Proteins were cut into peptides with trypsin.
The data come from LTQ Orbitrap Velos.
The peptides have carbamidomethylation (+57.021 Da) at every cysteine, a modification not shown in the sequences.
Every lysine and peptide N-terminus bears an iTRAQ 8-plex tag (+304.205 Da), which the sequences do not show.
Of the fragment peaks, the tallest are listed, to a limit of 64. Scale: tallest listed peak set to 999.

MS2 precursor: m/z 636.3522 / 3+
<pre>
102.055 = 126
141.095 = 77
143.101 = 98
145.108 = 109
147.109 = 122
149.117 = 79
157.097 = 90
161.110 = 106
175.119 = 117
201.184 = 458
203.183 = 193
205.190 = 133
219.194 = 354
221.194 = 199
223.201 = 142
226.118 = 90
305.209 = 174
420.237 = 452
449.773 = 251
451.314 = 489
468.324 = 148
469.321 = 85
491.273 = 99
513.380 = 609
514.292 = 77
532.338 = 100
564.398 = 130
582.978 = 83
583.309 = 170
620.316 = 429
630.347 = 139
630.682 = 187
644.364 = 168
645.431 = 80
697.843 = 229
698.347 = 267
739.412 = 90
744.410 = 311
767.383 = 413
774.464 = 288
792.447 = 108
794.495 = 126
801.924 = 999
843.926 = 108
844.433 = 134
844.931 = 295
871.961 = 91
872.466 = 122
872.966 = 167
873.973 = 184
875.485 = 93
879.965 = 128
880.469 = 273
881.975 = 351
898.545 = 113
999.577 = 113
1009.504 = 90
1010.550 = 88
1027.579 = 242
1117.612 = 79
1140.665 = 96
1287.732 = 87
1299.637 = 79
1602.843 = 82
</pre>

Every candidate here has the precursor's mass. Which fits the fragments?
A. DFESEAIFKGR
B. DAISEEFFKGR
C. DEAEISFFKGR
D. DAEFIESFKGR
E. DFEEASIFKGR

D, which is DAEFIESFKGR.

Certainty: firm, 99%
Labelled peaks: imm(E) (102.06); y1 (175.12); cleaved tag (305.21); b1 (420.24); y5 2+ (449.77); b2 (491.27); y6 2+ (514.29); b3 (620.32); precursor-H2O 3+ (630.35); precursor-NH3 3+ (630.68); y8 2+ (644.36); y10 2+ (744.41); b4 (767.38); b5 (880.47); y5 (898.55); b6 (1009.50); y6-NH3 (1010.55); y6 (1027.58); y7 (1140.67); y8 (1287.73)